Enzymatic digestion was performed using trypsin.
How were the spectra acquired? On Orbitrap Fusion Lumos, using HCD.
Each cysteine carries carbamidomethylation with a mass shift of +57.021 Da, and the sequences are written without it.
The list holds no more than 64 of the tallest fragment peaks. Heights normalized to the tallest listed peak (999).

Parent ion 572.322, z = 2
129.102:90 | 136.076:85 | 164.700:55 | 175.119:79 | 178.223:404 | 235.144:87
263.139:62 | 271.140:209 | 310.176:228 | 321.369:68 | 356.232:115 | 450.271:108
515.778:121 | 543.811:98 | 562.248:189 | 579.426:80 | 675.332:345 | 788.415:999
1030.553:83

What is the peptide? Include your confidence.
1. LK[GG]LLEEER | 99%

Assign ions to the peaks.
y(6) at 788.415 | y(5) at 675.332 | y(4) at 562.248 | y(7)(2+) at 515.778 | b(2) at 356.232 | y(7) at 1030.553 | y(1) at 175.119